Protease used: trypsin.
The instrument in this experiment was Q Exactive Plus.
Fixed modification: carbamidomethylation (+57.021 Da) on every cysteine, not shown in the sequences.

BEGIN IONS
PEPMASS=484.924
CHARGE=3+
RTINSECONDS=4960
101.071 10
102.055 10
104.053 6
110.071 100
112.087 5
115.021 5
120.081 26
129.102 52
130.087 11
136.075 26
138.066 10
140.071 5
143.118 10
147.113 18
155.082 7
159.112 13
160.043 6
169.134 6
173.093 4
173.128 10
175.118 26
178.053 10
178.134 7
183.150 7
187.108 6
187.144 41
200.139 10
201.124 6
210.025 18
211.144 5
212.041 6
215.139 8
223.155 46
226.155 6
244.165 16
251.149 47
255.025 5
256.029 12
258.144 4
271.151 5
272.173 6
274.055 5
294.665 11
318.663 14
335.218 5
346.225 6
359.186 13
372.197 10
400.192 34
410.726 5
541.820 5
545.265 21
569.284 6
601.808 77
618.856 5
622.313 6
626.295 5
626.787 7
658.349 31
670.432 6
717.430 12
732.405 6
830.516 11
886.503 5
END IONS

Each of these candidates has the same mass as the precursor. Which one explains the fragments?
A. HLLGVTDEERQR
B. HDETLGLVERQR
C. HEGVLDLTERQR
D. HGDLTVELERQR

HLLGVTDEERQR, option A.

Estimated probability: 0.99
Peaks accounted for:
  101.071 imm. Q
  102.055 imm. E
  110.071 imm. H
  112.087 imm. R-NH3
  173.128 VT-CO internal
  175.118 y1
  201.124 VT internal
  223.155 a2
  251.149 b2
  258.144 GVT internal
  294.665 y4^2+
  346.225 b3-H2O
  359.186 y5^2+
  545.265 y9^2+
  601.808 y10^2+
  658.349 y11^2+